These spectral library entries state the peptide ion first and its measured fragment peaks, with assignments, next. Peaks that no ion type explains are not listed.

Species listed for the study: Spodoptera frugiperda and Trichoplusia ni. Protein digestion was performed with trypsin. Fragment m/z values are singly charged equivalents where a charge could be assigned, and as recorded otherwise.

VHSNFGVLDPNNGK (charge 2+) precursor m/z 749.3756
110.072|33 imm. H, 120.081|4 imm. F, 129.102|8 y1-18, 147.113|5 y1
204.134|9 y2, 209.140|18 a2, 212.103|7 int PN, 225.098|10 int HS
237.135|76 b2, 301.150|7 y3-17, 306.156|6 b3-18, 318.177|14 y3
324.166|14 b3, 326.145|7 int PNN, 371.192|5 b7^2+, 415.193|5 y4-17
432.222|6 y4, 512.247|25 y5-17, 529.273|100 y5, 585.279|5 b5
625.279|4 b6-17, 627.275|4 y6-17, 642.296|6 b6, 644.300|10 y6
741.369|9 b7, 757.384|7 y7, 913.477|6 y9, 969.480|6 b9
1060.544|4 y10, 1261.616|10 y12, 1398.683|17 y13
Probability: 99%

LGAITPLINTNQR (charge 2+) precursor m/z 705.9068
157.134|7 int AI-28, 171.113|24 b2, 175.119|7 y1, 183.149|7 int PL-28
185.129|3 int AI, 187.144|6 int IT-28, 197.129|11 int IT-18, 199.108|3 int TP
211.144|7 int PL, 214.155|2 a3, 215.139|10 int IT, 242.150|35 b3
312.191|3 int ITP, 327.239|11 a4, 343.198|14 int GAIT, 355.234|2 b4
438.272|4 b5-18, 456.282|2 b5, 518.269|4 y4, 615.285|3 y5-17
632.311|13 y5, 745.395|14 y6, 858.480|6 y7, 938.507|5 y8-17
955.532|100 y8, 1039.557|2 y9-17, 1056.580|31 y9, 1169.667|3 y10
Probability: 99%